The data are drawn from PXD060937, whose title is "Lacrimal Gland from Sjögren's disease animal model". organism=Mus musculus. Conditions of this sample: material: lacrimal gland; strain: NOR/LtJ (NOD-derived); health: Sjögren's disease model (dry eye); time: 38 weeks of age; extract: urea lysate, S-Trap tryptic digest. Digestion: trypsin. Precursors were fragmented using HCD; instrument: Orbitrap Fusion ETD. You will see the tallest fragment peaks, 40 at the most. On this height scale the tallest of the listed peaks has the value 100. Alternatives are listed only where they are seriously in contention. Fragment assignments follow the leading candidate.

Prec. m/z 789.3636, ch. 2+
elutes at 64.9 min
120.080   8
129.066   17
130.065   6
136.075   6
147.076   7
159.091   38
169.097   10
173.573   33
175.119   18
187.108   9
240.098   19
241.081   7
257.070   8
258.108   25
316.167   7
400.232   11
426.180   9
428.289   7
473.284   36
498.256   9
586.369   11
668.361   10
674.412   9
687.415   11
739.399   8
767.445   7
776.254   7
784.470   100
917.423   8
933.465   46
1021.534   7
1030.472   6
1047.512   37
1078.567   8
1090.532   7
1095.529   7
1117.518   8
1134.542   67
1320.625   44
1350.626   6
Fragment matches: y(1) +R = 175.119, y(4) +GQI = 473.284, y(5) +I = 586.369, y(6) +T = 687.415, y(7) +P = 784.470, y(8) +C(+45.99) = 933.465, y(9) +N = 1047.512, y(10) +S = 1134.542, y(11) +W = 1320.625, b(2) +EQ = 258.108, y(7)-NH3 = 767.445, y(10)-NH3 = 1117.518, b(2)-H2O = 240.098, b(2)-NH3 = 241.081, b(3)-H2O = 426.180, b(6)-H2O = 776.254, immonium W = 159.091
Putative peptide: EQWSNC(+45.99)PTIGQIR
Conf.: 0.99
Alternatives: none
Formula: C66H104N20O21S2
Error: +0.0 ppm
Intensity explained: 70%
Backbone bonds with an ion: 9 of 12
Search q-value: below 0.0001
Protein: Cathepsin B (Ctsb, P10605)
Protein's organism: Mus musculus
Precursor neutral mass: 1576.713 Da
Order not shown by the fragments: E1-Q2, G10-I12